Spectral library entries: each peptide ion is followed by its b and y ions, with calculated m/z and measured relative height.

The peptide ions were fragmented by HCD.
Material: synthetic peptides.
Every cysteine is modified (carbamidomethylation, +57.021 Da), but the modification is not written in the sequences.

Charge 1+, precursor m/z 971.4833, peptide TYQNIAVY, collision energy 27
182.081: 2 (y1)
265.118: 20 (b2)
281.150: 4 (y2)
352.187: 3 (y3)
393.177: 44 (b3)
465.271: 1 (y4)
507.220: 100 (b4)
579.314: 1 (y5)
620.304: 97 (b5)
691.341: 46 (b6)
707.372: 2 (y6)
790.409: 26 (b7)

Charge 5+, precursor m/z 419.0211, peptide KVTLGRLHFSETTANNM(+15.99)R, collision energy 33
175.119: 100 (y1)
218.602: 4 (y3++)
228.171: 9 (b2)
250.166: 3 (b5++)
275.624: 3 (y4++)
322.154: 17 (y2)
329.218: 6 (b3)
351.550: 2 (b9+++)
380.561: 14 (b10+++)
423.575: 16 (b11+++)
436.197: 27 (y3)
453.288: 29 (b8++)
457.258: 10 (b12+++)
499.324: 6 (b5)
526.822: 15 (b9++)
550.240: 16 (y4)
570.338: 20 (b10++)
634.859: 22 (b11++)
685.383: 9 (b12++)
905.568: 3 (b8)

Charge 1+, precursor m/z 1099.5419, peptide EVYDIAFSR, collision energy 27
175.119: 14 (y1)
229.118: 2 (b2)
262.151: 4 (y2)
392.182: 6 (b3)
409.219: 3 (y3)
480.257: 6 (y4)
507.209: 14 (b4)
593.341: 100 (y5)
620.293: 7 (b5)
691.330: 12 (b6)
708.367: 4 (y6)
838.398: 3 (b7)
871.431: 2 (y7)
925.430: 1 (b8)
970.499: 13 (y8)

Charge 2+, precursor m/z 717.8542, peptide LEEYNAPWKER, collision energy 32
175.119: 17 (y1)
243.134: 58 (b2)
304.162: 11 (y2)
358.198: 5 (y5++)
372.177: 29 (b3)
393.716: 3 (y6++)
432.257: 8 (y3)
450.738: 4 (y7++)
532.270: 19 (y8++)
535.240: 3 (b4)
596.791: 27 (y9++)
618.336: 7 (y4)
649.283: 1 (b5)
661.312: 19 (y10++)
715.389: 100 (y5)
720.320: 6 (b6)
786.426: 47 (y6)
900.469: 55 (y7)
1063.532: 36 (y8)
1192.575: 44 (y9)
1260.589: 2 (b10)
1321.617: 7 (y10)

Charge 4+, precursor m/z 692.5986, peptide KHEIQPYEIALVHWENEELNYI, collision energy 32
132.102: 96 (y1)
266.161: 21 (b2)
295.165: 100 (y2)
318.677: 7 (b5++)
367.203: 21 (b6++)
395.204: 21 (b3)
409.208: 6 (y3)
448.735: 40 (b7++)
508.288: 22 (b4)
513.256: 75 (b8++)
569.798: 51 (b9++)
605.317: 56 (b10++)
625.325: 11 (b15+++)
636.346: 75 (b5)
661.859: 13 (b11++)
663.339: 9 (b16+++)
706.353: 19 (b17+++)
711.393: 12 (b12++)
779.922: 24 (b13++)
896.462: 9 (b7)
937.483: 31 (b15++)
994.505: 45 (b16++)
1025.505: 34 (b8)
1059.026: 66 (b17++)
1123.547: 97 (b18++)
1180.089: 13 (b19++)
1237.111: 13 (b20++)
1322.710: 9 (b11)

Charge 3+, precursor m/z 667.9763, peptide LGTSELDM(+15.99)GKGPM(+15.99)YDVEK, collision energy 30
147.113: 88 (y1)
171.113: 73 (b2)
272.160: 31 (b3)
276.155: 26 (y2)
375.224: 40 (y3)
449.205: 17 (y7++)
477.715: 11 (y8++)
488.235: 13 (b5)
490.251: 19 (y4)
570.274: 26 (y10++)
643.791: 57 (y11++)
701.305: 88 (y12++)
757.847: 95 (y13++)
822.368: 62 (y14++)
865.884: 87 (y15++)
897.402: 22 (y7)
916.408: 65 (y16++)
944.919: 100 (y17++)
954.424: 46 (y8)
1139.540: 15 (y10)

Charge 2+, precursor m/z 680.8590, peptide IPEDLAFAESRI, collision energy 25
211.144: 5 (b2)
340.187: 3 (b3)
375.235: 5 (y3)
455.214: 10 (b4)
504.278: 5 (y4)
568.298: 5 (b5)
575.315: 10 (y5)
615.312: 8 (b11++)
624.317: 100 (y11++)
639.335: 6 (b6)
722.383: 19 (y6)
786.403: 2 (b7)
793.420: 18 (y7)
857.440: 1 (b8)
906.504: 6 (y8)
986.483: 1 (b9)
1021.531: 10 (y9)
1150.574: 11 (y10)
1247.627: 7 (y11)

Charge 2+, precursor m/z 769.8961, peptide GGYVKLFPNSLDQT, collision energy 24
115.050: 1 (b2)
120.066: 1 (y1)
248.124: 21 (y2)
278.114: 18 (b3)
363.151: 14 (y3)
377.182: 20 (b4)
431.745: 1 (b8++)
476.235: 3 (y4)
488.766: 2 (b9++)
505.277: 6 (b5)
532.282: 10 (b10++)
563.267: 4 (y5)
588.824: 2 (b11++)
618.361: 33 (b6)
631.343: 1 (y11++)
646.338: 8 (b12++)
677.310: 2 (y6)
710.367: 10 (b13++)
712.875: 1 (y12++)
765.429: 100 (b7)
774.363: 67 (y7)
862.482: 4 (b8)
921.431: 13 (y8)
976.525: 6 (b9)
1034.515: 3 (y9)
1063.557: 10 (b10)
1162.610: 7 (y10)
1176.641: 19 (b11)
1261.679: 1 (y11)
1291.668: 20 (b12)
1419.727: 1 (b13)

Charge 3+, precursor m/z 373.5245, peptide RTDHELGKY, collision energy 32
182.081: 20 (y1)
255.625: 32 (b4++)
258.156: 3 (b2)
310.176: 7 (y2)
320.146: 33 (b5++)
367.198: 11 (y3)
373.183: 100 (b3)
373.695: 1 (y6++)
376.688: 6 (b6++)
405.199: 10 (b7++)
469.246: 3 (b8++)
480.282: 4 (y4)
510.242: 44 (b4)
609.324: 2 (y5)
639.284: 23 (b5)
752.369: 3 (b6)
809.390: 7 (b7)

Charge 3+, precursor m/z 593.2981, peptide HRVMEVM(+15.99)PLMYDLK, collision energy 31
147.113: 61 (y1)
260.197: 56 (y2)
327.163: 31 (b5++)
375.224: 6 (y3)
376.697: 60 (b6++)
393.236: 3 (b3)
440.236: 21 (y7++)
450.215: 71 (b7++)
498.741: 6 (b8++)
524.276: 6 (b4)
538.287: 17 (y4)
555.283: 5 (b9++)
653.319: 47 (b5)
669.328: 29 (y5)
752.387: 73 (b6)
782.412: 13 (y6)
879.464: 100 (y7)
899.423: 28 (b7)
1026.500: 5 (y8)

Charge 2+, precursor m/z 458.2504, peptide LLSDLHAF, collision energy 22
166.086: 4 (y1)
227.175: 31 (b2)
237.123: 1 (y2)
314.207: 2 (b3)
340.192: 1 (b6++)
345.166: 1 (y6++)
374.182: 3 (y3)
375.711: 1 (b7++)
401.708: 2 (y7++)
429.234: 1 (b4)
487.266: 6 (y4)
602.293: 4 (y5)
679.377: 1 (b6)
689.325: 100 (y6)
750.414: 1 (b7)
802.409: 17 (y7)

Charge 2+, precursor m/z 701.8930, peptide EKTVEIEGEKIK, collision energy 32
147.113: 31 (y1)
258.145: 51 (b2)
260.197: 22 (y2)
359.193: 41 (b3)
388.292: 21 (y3)
458.261: 10 (b4)
473.266: 2 (y8++)
517.334: 3 (y4)
522.800: 2 (y9++)
572.298: 5 (b10++)
573.324: 14 (y10++)
574.356: 40 (y5)
587.304: 8 (b5)
628.840: 9 (b11++)
637.372: 25 (y11++)
700.388: 6 (b6)
703.398: 43 (y6)
816.483: 56 (y7)
829.430: 3 (b7)
886.452: 7 (b8)
945.525: 84 (y8)
1015.494: 9 (b9)
1044.594: 57 (y9)
1143.589: 8 (b10)
1145.641: 100 (y10)
1256.673: 9 (b11)

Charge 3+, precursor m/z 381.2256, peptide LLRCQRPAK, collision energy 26
147.113: 20 (y1)
414.237: 16 (b6++)
458.251: 22 (y7++)
462.763: 16 (b7++)
498.282: 69 (b8++)
514.793: 100 (y8++)

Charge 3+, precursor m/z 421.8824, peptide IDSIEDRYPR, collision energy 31
175.119: 7 (y1)
229.118: 7 (b2)
272.172: 6 (y2)
296.172: 40 (y4++)
316.150: 1 (b3)
353.685: 16 (y5++)
418.206: 5 (y6++)
435.235: 5 (y3)
474.749: 5 (y7++)
518.265: 80 (y8++)
558.277: 2 (b5)
575.778: 100 (y9++)
591.336: 1 (y4)
706.363: 1 (y5)
835.406: 1 (y6)